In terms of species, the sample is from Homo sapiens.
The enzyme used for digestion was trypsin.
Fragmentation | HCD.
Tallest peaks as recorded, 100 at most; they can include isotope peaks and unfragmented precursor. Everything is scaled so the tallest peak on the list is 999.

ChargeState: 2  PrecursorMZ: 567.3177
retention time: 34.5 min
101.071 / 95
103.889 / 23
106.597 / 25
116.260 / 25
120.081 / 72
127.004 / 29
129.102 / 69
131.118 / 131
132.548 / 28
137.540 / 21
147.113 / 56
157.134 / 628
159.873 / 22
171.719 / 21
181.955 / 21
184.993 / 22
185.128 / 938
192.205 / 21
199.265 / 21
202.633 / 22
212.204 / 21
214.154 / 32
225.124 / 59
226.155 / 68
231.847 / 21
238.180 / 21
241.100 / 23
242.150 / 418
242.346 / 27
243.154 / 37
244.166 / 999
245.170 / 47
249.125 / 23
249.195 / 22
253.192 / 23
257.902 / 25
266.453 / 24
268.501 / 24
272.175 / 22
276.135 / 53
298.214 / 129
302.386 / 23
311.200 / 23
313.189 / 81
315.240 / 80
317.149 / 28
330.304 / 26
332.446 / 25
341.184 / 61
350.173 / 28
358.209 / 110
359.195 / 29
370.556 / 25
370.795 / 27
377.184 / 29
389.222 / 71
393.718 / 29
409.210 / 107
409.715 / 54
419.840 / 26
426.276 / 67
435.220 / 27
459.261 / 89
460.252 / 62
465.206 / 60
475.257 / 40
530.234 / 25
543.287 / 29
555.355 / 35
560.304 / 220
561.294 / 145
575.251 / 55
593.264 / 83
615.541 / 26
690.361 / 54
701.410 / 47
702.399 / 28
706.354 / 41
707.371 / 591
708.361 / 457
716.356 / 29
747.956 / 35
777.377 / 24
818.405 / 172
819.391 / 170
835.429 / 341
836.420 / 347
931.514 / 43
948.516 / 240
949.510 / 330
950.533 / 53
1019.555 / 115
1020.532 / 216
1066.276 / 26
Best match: LALQFTTNPK as its M+1 isotope
Assignment confidence: more likely than not, 75%
Also possible: LALQ[Deamidated]FTTNPK (less likely, 10%)
Observed mass: 1132.621 Da (M+1 peak)
Fragment assignments, taking the likeliest candidate:
147.113,y1
244.166,y2
358.209,y3
459.261,y4
560.304,y5
707.371,y6
835.429,y7
948.516,y8
1019.555,y9
185.128,b2
298.214,b3
426.276,b4
129.102,y1-H2O
226.155,y2-H2O
341.184,y3-NH3
818.405,y7-NH3
409.210,y7-H2O++
157.134,a2
214.154,int. LQ-CO
242.150,int. LQ
249.125,int. FT
276.135,int. QF
313.189,int. ALQ
317.149,int. TTN
350.173,int. FTT
377.184,int. QFT
389.222,int. LQF
101.071,imm(Q)
120.081,imm(F)
243.154,int. LQ iso1
245.170,y2 iso1
409.715,y7-H2O++ iso1